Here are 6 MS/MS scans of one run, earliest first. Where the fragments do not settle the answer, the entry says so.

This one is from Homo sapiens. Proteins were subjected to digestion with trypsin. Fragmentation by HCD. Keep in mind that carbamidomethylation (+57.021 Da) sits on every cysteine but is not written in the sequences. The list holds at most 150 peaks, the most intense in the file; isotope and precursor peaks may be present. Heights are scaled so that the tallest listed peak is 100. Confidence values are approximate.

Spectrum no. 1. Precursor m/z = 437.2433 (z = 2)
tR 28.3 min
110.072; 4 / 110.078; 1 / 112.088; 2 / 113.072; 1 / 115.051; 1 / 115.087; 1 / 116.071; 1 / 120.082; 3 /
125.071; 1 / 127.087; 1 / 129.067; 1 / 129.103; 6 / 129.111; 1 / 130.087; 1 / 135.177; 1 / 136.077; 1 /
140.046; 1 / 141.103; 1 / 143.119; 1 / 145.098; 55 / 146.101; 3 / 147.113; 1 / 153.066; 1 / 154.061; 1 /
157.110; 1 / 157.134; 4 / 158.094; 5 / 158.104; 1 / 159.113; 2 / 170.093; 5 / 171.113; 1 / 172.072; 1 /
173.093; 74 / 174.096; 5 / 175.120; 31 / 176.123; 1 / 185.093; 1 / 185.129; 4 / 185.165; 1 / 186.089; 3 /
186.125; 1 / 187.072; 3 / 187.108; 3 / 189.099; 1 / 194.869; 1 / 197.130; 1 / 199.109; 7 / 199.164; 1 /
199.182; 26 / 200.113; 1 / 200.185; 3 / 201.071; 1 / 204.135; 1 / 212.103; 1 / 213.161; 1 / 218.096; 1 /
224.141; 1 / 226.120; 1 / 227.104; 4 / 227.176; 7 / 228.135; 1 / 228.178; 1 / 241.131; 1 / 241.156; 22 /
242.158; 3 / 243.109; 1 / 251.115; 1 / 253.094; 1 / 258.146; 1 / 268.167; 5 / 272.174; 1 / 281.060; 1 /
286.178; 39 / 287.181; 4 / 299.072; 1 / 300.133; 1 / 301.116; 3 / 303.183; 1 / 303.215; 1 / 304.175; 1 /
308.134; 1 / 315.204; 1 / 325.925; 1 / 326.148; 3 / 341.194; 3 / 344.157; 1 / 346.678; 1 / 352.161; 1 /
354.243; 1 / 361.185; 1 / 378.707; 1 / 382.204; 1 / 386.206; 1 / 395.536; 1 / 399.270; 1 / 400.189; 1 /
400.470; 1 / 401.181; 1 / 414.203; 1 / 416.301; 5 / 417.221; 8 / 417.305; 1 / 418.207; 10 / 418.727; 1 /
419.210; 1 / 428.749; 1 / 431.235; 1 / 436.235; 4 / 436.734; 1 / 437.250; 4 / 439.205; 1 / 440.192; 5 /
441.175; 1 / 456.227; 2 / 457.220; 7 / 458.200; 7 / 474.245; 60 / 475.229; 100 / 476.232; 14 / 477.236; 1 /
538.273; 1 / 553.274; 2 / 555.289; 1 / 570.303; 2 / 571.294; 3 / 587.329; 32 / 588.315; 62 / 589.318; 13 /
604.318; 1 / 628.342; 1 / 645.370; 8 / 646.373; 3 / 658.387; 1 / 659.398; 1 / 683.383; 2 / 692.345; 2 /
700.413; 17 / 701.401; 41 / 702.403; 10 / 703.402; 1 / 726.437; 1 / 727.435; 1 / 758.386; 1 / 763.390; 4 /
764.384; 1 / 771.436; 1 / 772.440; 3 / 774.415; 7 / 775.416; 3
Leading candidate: TALLGGGQ[+0.9840]R (0.99)
Bonds covered: 7 of 8 | Protein match: Propionyl-CoA carboxylase beta chain, mitochondrial (PCCB, P05166)
Labelled peaks: y5 = 475.229, b2 = 173.093, y6 = 588.315, a2 = 145.098, y7 = 701.401, b3 = 286.178, y1 = 175.120, int. LL-CO = 199.182, y5 M+1 = 476.232, y6 M+1 = 589.318, y4 = 418.207, y7 M+1 = 702.403, int. LL = 227.176, y5-NH3 = 458.200, b3-H2O = 268.167, b2 M+1 = 174.096, y1-NH3 = 158.094, b3 M+1 = 287.181, int. AL-CO = 157.134, int. AL = 185.129, y8 = 772.440, a2 M+1 = 146.101, int. LL-CO M+1 = 200.185, int. GGGQ[+0.9840] = 301.116, int. GQ[+0.9840] = 187.072, immonium R-NH3 = 112.088, y3-NH3 = 344.157, y4 M+1 = 419.210, int. GGG = 172.072, y4-NH3 = 401.181, y7 M+2 = 703.402, y3 = 361.185, y5 M+2 = 477.236, int. LG = 171.113, y1 M+1 = 176.123, int. LGG = 228.135, int. GG = 115.051, y1-H2O = 157.110, int. LL M+1 = 228.178, int. LG-CO = 143.119

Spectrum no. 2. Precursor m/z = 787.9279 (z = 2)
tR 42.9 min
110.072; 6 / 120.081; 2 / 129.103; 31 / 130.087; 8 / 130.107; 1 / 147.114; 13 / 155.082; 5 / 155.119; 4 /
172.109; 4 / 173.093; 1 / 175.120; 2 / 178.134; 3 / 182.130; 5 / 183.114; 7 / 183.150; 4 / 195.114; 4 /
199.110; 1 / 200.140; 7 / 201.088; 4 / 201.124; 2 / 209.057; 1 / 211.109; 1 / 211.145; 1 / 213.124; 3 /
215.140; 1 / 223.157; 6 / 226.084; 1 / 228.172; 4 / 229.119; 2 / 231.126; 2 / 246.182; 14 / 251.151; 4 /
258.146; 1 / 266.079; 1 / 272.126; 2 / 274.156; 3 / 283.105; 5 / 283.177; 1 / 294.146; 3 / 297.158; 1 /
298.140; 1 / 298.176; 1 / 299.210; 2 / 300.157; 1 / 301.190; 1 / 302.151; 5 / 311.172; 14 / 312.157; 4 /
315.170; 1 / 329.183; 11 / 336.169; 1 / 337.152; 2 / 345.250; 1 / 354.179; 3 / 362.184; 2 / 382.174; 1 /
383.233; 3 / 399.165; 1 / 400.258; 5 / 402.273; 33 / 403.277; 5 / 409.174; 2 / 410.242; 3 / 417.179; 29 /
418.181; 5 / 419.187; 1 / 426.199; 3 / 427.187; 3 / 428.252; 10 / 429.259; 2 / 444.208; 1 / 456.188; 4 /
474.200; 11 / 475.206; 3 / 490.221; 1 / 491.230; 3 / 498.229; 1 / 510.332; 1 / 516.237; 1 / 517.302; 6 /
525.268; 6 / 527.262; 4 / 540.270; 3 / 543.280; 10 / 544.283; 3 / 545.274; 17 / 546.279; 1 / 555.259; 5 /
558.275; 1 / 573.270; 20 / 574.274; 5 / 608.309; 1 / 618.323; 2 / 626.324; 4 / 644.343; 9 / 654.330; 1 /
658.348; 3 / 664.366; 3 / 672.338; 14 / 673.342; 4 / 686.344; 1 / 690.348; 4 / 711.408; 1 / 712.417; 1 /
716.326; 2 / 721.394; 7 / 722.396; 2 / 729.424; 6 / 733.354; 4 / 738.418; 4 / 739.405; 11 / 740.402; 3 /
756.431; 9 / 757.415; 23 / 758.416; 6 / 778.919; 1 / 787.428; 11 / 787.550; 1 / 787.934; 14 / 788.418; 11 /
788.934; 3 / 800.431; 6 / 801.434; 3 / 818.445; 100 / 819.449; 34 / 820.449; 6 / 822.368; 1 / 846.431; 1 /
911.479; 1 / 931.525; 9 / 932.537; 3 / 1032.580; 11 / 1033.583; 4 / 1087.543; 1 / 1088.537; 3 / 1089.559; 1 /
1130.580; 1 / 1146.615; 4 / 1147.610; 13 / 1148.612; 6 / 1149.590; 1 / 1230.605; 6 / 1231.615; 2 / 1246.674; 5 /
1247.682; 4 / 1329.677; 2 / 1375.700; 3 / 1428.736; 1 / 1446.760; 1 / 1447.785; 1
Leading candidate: KAEVN[+0.9840]TIPGFDGVVK (0.99)
Bonds covered: 14 of 14 | Protein match: Propionyl-CoA carboxylase alpha chain, mitochondrial (PCCA, P05165)
Labelled peaks: y8 = 818.445, y8 M+1 = 819.449, y4 = 402.273, y1-H2O = 129.103, int. PGFD = 417.179, b7 = 757.415, int. PGFDGV = 573.270, b3-H2O = 311.172, y2 = 246.182, y11 = 1147.610, y1 = 147.114, y10 = 1032.580, int. PGFDG = 474.200, b7-H2O = 739.405, b3 = 329.183, b4 = 428.252, b5 = 543.280, y9 = 931.525, y1-NH3 = 130.087, y7 = 721.394, b2 = 200.140, b2-NH3 = 183.114, y8-H2O = 800.431, b12 = 1230.605, y8 M+2 = 820.449, y5 = 517.302, y11 M+1 = 1148.612, b5-H2O = 525.268, b7 M+1 = 758.416, int. PGF = 302.151, int. PGFDGV M+1 = 574.274, y4 M+1 = 403.277, y12 = 1246.674, int. PG = 155.082, a4 = 400.258, int. PGFD M+1 = 418.181, b2-H2O = 182.130, b3-NH3 = 312.157, b6-H2O = 626.324, int. AE = 201.088, int. IP-CO = 183.150, y10 M+1 = 1033.583, y2-H2O = 228.172, y12 M+1 = 1247.682, y6 = 664.366, y9 M+1 = 932.537, b4-H2O = 410.242, b5 M+1 = 544.283, y13 = 1375.700, int. PGFDG M+1 = 475.206, y8-H2O M+1 = 801.434, b12 M+1 = 1231.615, int. DGV = 272.126, b13 = 1329.677, immonium F = 120.081, int. EV-CO = 201.124, b4 M+1 = 429.259, int. EV = 229.119, y7 M+1 = 722.396, int. AEV = 300.157, y14 = 1446.760, b14 = 1428.736, y11-NH3 = 1130.580, int. AE-CO = 173.093, y3 = 345.250, int. PGFD M+2 = 419.187, prec-H2O²⁺ = 778.919, b9 = 911.479, int. EV-H2O = 211.109, a3 = 301.190, int. TI = 215.140, y1-H2O M+1 = 130.107, int. IP = 211.145

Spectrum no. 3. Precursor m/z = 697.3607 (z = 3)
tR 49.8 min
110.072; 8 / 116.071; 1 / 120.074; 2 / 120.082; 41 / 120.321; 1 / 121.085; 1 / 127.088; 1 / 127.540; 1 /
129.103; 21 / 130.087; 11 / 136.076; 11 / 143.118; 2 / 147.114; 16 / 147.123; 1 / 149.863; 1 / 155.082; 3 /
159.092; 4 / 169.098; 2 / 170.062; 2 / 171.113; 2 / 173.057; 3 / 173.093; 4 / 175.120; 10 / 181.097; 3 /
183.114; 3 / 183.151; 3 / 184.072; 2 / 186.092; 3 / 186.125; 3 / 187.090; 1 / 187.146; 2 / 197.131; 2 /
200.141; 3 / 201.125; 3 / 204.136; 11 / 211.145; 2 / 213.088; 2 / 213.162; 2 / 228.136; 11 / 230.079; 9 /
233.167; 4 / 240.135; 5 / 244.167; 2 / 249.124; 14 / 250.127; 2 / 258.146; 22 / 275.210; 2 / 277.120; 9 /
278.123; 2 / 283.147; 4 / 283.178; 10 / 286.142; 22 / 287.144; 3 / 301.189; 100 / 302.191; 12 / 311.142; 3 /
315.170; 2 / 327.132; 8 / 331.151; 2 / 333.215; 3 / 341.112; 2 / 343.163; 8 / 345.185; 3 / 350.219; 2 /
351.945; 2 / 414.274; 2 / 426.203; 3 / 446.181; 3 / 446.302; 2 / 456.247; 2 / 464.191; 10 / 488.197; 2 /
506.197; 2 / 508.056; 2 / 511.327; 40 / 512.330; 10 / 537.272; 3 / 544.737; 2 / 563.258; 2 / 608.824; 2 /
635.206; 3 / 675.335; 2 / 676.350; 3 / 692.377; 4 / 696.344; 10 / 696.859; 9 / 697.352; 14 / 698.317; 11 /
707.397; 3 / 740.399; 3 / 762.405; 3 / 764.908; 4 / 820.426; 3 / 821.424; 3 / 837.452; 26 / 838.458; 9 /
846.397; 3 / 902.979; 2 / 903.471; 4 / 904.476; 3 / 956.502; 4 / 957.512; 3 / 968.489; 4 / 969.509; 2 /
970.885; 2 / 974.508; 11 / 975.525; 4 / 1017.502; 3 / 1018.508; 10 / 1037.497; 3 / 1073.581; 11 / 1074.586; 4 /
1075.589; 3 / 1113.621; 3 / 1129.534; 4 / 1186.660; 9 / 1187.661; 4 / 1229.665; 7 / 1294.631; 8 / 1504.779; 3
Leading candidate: DGIFEN[+0.9840]NIIVHPNDPLPGK (0.80); alternatively DGIFENN[+0.9840]IIVHPNDPLPGK (0.15)
Protein match: Zinc finger and BTB domain-containing protein 39 (ZBTB39, O15060)
Labelled peaks under the best match: y3 = 301.189, immonium F = 120.082, y5 = 511.327, y8 = 837.452, b3 = 286.142, a3 = 258.146, y1-H2O = 129.103, y1 = 147.114, int. FE-CO = 249.124, y3 M+1 = 302.191, y10 = 1073.581, int. NI = 228.136, y2 = 204.136, y1-NH3 = 130.087, y9 = 974.508, int. HPND = 464.191, y5 M+1 = 512.330, y3-H2O = 283.178, y11 = 1186.660, int. FE = 277.120, y8 M+1 = 838.458, int. N[+0.9840]N = 230.079, int. N[+0.9840]NI = 343.163, immonium H = 110.072, int. PND = 327.132, y14²⁺ = 764.908, y11 M+1 = 1187.661, y10 M+1 = 1074.586, y9-H2O = 956.502, y13²⁺ = 707.397, b2 = 173.057, int. PL-CO = 183.151, y2-H2O = 186.125, y7 = 740.399, int. NI-CO = 200.141, b3 M+1 = 287.144, y9-H2O M+1 = 957.512, y10 M+2 = 1075.589, int. PG = 155.082, b9 = 1017.502, int. PNDPL = 537.272, y8-NH3 = 820.426, y16²⁺ = 902.979, int. DP = 213.088, int. GI-CO = 143.118, y4 = 414.274, int. N[+0.9840]NII = 456.247, int. FE M+1 = 278.123, int. FE-CO M+1 = 250.127, int. IVH = 350.219, int. PL = 211.145, int. GI = 171.113, int. IV = 213.162, immonium F M+1 = 121.085, int. PG-CO = 127.088

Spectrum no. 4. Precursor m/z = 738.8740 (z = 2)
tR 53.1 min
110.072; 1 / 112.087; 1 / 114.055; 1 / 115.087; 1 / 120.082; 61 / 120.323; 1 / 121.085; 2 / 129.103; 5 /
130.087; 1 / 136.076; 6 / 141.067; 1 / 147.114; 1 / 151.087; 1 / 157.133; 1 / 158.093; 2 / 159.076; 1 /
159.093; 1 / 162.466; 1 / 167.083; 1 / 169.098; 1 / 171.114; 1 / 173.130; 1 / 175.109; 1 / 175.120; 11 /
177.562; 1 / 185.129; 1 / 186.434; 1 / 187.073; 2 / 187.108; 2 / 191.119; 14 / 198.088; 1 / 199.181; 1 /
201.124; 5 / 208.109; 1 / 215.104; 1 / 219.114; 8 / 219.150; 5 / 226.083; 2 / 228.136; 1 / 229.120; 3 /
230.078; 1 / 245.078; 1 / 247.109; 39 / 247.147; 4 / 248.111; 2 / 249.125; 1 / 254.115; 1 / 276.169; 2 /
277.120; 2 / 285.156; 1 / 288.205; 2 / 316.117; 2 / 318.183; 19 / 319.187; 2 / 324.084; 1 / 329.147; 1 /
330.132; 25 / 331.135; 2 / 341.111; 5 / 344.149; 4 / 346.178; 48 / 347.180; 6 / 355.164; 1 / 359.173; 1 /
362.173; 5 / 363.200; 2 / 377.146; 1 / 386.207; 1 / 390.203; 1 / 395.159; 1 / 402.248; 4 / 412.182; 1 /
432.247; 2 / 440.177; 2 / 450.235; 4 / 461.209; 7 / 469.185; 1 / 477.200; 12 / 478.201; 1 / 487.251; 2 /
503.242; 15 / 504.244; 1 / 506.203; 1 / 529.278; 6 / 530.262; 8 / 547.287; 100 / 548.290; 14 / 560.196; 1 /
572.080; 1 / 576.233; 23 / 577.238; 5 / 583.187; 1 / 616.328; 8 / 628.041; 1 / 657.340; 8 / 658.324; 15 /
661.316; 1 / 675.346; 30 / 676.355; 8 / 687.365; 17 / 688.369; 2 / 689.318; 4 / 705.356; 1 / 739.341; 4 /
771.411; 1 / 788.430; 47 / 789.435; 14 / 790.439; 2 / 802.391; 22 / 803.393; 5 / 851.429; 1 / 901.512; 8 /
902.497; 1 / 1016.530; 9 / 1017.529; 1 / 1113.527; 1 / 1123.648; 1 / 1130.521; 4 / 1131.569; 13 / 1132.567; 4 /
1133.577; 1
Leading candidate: [+42.0106]-GFVDDIIQPSSTR (0.99)
Bonds covered: 11 of 12 | Protein match: Propionyl-CoA carboxylase beta chain, mitochondrial (PCCB, P05166)
Labelled peaks: y5 = 547.287, immonium F = 120.082, b3 = 346.178, y7 = 788.430, b2 = 247.109, y6 = 675.346, int. VDD = 330.132, b5 = 576.233, a3 = 318.183, y6-NH3 = 658.324, y7 M+1 = 789.435, y5 M+1 = 548.290, y10 = 1131.569, int. FVDD = 477.200, y1 = 175.120, y8 = 901.512, y6-H2O = 657.340, a2 = 219.114, y5-NH3 = 530.262, y6 M+1 = 676.355, b4 = 461.209, b3 M+1 = 347.180, y5-H2O = 529.278, b5 M+1 = 577.238, int. DI-CO = 201.124, int. FVD = 362.173, int. FV-CO = 219.150, int. DDI = 344.149, y10 M+1 = 1132.567, int. FV = 247.147, b6 = 689.318, y4 = 450.235, int. DI = 229.120, y1-NH3 = 158.093, immonium F M+1 = 121.085, int. VDD M+1 = 331.135, y2 = 276.169, y3 = 363.200, b2 M+1 = 248.111, y7 M+2 = 790.439, a3 M+1 = 319.187, int. VD-CO = 187.108, int. VD = 215.104, y7-NH3 = 771.411, int. FVDD M+1 = 478.201, y7-NH3²⁺ = 386.207, y10 M+2 = 1133.577, immonium R-NH3 = 112.087

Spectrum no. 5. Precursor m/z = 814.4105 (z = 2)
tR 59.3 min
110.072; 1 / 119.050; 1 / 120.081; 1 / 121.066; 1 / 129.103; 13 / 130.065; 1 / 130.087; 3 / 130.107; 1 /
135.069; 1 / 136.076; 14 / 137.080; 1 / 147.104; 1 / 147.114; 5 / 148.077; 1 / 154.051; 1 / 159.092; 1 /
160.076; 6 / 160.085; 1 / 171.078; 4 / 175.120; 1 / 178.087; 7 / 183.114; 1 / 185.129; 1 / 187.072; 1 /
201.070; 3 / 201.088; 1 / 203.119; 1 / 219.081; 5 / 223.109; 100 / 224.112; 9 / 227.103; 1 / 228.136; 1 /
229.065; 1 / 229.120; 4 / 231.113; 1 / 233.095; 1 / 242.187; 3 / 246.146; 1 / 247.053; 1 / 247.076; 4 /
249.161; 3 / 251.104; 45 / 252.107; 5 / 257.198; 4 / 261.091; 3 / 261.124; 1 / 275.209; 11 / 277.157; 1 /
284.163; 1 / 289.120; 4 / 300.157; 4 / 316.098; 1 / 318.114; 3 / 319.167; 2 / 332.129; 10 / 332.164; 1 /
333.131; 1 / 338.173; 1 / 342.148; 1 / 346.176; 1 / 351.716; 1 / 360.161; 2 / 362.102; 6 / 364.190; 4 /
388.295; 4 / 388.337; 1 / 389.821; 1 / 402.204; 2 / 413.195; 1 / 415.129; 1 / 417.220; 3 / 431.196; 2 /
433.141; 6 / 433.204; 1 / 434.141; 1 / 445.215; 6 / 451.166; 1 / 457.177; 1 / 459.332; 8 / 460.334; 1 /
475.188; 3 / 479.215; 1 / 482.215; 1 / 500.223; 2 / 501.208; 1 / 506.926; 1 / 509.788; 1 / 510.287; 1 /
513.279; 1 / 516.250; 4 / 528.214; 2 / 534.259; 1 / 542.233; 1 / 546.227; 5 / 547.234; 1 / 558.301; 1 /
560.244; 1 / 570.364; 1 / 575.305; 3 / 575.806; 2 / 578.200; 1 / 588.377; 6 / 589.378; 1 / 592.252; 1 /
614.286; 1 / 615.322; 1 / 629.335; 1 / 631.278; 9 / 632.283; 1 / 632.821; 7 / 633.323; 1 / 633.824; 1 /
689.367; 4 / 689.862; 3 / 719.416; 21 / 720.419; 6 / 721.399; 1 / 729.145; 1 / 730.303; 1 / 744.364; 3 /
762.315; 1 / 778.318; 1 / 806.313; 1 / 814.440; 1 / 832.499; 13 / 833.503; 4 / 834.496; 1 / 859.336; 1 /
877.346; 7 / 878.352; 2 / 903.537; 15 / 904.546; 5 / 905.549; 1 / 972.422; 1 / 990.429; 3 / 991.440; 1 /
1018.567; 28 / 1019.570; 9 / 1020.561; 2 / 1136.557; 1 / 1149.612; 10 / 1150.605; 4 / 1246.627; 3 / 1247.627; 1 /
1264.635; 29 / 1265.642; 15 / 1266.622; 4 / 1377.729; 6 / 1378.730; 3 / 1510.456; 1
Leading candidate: SYLN[+0.9840]MDAIMEAIKK (0.99)
Bonds covered: 12 of 13 | Protein match: Propionyl-CoA carboxylase alpha chain, mitochondrial (PCCA, P05165)
Labelled peaks: a2 = 223.109, b2 = 251.104, y11 = 1264.635, y9 = 1018.567, y6 = 719.416, y11 M+1 = 1265.642, y8 = 903.537, immonium Y = 136.076, y7 = 832.499, y1-H2O = 129.103, y2 = 275.209, y10 = 1149.612, int. MEA = 332.129, y9 M+1 = 1019.570, a2 M+1 = 224.112, y4 = 459.332, y11²⁺ = 632.821, y5 = 588.377, int. N[+0.9840]MD = 362.102, y6 M+1 = 720.419, int. N[+0.9840]MDA = 433.141, y12 = 1377.729, int. AIME = 445.215, int. N[+0.9840]M-CO = 219.081, y1 = 147.114, b2 M+1 = 252.107, y8 M+1 = 904.546, y3 = 388.295, b3 = 364.190, int. LN[+0.9840] = 229.120, y7 M+1 = 833.503, y2-H2O = 257.198, y12²⁺ = 689.367, int. DAI = 300.157, int. N[+0.9840]M = 247.076, y12 M+1 = 1378.730, int. LN[+0.9840]MD = 475.188, y10²⁺ = 575.305, int. ME = 261.091, int. YL-CO = 249.161, y11-H2O = 1246.627, int. IK = 242.187, int. MDA = 318.114, y1-NH3 = 130.087, int. MDAI = 431.196, int. LN[+0.9840]M = 360.161, y10²⁺ M+1 = 575.806, y11²⁺ M+1 = 633.323, b4 = 479.215, b3-H2O = 346.176, y11-H2O M+1 = 1247.627, y4 M+1 = 460.334, b7-H2O = 778.318, y8 M+2 = 905.549, y5-H2O = 570.364, y5 M+1 = 589.378, y9²⁺ M+1 = 510.287, int. YL = 277.157, int. MEA M+1 = 333.131, b5-H2O = 592.252, y9²⁺ = 509.788, int. EA = 201.088, y11²⁺ M+2 = 633.824, int. N[+0.9840]MDA M+1 = 434.141, y1-H2O M+1 = 130.107, int. DA = 187.072, b2-H2O = 233.095, immonium Y M+1 = 137.080, int. AI = 185.129

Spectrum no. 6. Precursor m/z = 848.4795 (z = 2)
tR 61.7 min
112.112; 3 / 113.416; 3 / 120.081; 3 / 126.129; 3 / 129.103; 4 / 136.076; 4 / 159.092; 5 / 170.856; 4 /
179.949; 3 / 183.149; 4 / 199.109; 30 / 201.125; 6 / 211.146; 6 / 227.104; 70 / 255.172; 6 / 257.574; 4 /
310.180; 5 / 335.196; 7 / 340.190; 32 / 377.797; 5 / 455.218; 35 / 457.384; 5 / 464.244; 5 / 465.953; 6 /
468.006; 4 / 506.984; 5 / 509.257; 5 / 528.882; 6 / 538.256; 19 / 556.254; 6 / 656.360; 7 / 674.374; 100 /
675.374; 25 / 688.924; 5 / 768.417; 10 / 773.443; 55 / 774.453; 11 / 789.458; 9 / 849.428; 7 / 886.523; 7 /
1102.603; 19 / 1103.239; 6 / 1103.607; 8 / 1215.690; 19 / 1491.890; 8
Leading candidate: [+42.0106]-LVPELDTIVPLESTK (0.99)
Bonds covered: 7 of 14 | Protein match: Propionyl-CoA carboxylase beta chain, mitochondrial (PCCB, P05166)
Labelled peaks: y6 = 674.374, int. PE = 227.104, y7 = 773.443, int. PELD = 455.218, int. PEL = 340.190, int. PE-CO = 199.109, y6 M+1 = 675.374, y10 = 1102.603, y11 = 1215.690, y7 M+1 = 774.453, y10 M+1 = 1103.607, y8 = 886.523, y3 = 335.196, y6-H2O = 656.360, b2 = 255.172, int. PL = 211.146, int. PL-CO = 183.149, y1-H2O = 129.103